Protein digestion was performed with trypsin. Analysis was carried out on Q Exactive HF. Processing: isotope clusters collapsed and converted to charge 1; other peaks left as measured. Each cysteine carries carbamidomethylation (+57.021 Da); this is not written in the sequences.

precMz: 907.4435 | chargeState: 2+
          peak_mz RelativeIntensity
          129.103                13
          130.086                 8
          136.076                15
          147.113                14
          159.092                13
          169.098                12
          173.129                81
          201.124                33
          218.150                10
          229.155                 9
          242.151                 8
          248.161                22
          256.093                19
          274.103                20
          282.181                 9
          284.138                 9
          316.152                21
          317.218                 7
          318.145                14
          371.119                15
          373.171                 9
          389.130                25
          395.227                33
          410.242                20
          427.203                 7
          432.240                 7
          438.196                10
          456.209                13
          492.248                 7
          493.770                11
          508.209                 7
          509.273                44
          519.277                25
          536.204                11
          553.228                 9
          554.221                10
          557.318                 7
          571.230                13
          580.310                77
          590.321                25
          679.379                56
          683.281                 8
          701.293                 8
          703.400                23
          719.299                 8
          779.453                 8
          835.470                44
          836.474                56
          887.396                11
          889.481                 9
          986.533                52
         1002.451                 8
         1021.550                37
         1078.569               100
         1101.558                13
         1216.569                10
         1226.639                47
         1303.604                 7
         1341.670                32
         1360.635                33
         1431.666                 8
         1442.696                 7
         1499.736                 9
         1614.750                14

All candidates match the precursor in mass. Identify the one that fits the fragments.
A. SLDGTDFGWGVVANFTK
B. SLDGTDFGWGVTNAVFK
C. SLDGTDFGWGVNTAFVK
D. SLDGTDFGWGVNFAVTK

(A)

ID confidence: very strong
Fragment matches:
147.113  y1 +K
248.161  y2 +T
395.227  y3 +F
509.273  y4 +N
580.310  y5 +A
679.379  y6 +V
835.470  y8 +GV
1021.550  y9 +W
1078.569  y10 +G
201.124  b2 +SL
316.152  b3 +D
373.171  b4 +G
129.103  y1-H2O
130.086  y1-NH3
492.248  y4-NH3
456.209  b5-H2O
1216.569  b12-H2O
173.129  a2
256.093  internal-DGT-H2O
274.103  internal-DGT
389.130  internal-DGTD
159.092  immonium W